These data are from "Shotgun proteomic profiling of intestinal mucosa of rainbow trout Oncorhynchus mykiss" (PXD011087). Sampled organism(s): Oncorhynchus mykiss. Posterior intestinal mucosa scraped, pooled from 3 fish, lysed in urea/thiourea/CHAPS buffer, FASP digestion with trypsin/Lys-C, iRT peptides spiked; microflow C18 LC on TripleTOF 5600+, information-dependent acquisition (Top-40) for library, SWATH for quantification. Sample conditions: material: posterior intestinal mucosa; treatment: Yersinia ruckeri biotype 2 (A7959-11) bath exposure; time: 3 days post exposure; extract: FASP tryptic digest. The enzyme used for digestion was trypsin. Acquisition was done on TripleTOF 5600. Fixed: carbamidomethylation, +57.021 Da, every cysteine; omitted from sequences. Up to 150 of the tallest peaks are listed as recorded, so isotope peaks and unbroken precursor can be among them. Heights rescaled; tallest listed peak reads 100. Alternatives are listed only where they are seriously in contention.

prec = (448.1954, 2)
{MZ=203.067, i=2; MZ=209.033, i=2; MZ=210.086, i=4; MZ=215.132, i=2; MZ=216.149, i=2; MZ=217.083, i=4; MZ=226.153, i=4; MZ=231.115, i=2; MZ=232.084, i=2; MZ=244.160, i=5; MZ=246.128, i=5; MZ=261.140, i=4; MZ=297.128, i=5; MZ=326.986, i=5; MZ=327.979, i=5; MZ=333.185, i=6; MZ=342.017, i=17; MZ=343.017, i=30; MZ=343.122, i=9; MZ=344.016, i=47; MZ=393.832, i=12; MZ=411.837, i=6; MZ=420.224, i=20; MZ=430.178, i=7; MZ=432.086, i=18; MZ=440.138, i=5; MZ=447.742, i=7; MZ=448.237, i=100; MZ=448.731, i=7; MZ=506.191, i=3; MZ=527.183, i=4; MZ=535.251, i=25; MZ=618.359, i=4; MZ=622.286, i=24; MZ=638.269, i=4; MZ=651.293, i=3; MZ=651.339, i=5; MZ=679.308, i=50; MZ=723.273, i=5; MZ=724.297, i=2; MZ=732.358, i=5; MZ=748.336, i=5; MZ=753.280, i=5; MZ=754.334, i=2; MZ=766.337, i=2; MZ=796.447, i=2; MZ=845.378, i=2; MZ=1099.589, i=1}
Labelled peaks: 420.224 -> y3 +SWK; 535.251 -> y4 +D; 622.286 -> y5 +S; 679.308 -> y6 +G; 766.337 -> y7 +S; 217.083 -> b2 +ES; 748.336 -> y7-H2O; 343.122 -> b4-H2O
Peptide call: ESGSDSWK (99%)
Modifications: none | Backbone bonds with an ion: 5 of 7 | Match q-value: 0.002 | Neutral mass: 894.376 Da | Residues the ladder does not order: S6-K8